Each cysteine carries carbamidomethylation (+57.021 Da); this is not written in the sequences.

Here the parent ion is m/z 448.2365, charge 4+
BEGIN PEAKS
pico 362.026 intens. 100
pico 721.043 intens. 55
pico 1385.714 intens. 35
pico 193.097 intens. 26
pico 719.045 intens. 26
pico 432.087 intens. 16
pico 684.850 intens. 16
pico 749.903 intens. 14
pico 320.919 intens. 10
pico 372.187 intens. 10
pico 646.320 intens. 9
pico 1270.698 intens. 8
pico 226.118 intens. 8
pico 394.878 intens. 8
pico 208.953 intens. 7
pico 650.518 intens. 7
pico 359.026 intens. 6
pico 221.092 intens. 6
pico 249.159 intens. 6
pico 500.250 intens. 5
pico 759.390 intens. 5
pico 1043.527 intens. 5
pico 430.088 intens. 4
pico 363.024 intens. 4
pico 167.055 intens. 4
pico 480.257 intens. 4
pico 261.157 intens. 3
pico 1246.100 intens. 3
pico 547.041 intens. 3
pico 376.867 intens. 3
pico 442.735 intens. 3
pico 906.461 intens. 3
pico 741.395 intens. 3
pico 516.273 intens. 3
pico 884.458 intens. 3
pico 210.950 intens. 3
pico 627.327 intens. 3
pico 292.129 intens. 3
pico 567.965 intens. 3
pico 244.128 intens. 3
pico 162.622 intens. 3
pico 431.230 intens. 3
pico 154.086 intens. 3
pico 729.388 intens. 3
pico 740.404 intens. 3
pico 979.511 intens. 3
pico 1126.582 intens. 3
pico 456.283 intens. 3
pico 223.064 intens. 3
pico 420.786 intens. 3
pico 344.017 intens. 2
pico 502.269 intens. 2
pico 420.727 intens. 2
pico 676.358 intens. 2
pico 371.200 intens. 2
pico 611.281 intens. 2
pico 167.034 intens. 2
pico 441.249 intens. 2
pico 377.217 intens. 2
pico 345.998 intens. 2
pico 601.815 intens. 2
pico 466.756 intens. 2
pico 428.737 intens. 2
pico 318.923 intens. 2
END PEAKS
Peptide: AGYIDKVHFLEQQNK (very high)
Modified residues: none
Chemical formula: C81H124N22O24
Bond coverage: 8 of 14
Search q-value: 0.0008
Observed mass: 1788.917 Da
Cleavage: one end was not made by the enzyme
Peaks accounted for: 1385.714 y11 | 684.850 y11-NH3^2 | 749.903 y12^2 | 372.187 y3-NH3 | 646.320 y5 | 1270.698 y10 | 500.250 y4-NH3 | 759.390 y6 | 1043.527 y8 | 480.257 internal-DKVH | 261.157 y2 | 442.735 b8^2 | 906.461 y7 | 741.395 y6-H2O | 516.273 b9^2 | 884.458 b8 | 627.327 y10-NH3^2 | 292.129 b3 | 244.128 y2-NH3 | 729.388 b7-H2O | 456.283 internal-IDKV | 371.200 y6-H2O^2

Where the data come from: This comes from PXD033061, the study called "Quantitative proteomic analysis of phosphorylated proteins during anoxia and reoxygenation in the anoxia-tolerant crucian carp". Sample organism: Carassius carassius. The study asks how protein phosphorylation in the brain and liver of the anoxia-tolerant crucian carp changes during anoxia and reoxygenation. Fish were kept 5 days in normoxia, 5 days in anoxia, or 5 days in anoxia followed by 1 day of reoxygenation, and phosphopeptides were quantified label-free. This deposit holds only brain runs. Sample details: material: brain; extract: phosphopeptides (TiO2 enrichment). Digestion of the proteins employed trypsin. Measured on Q Exactive.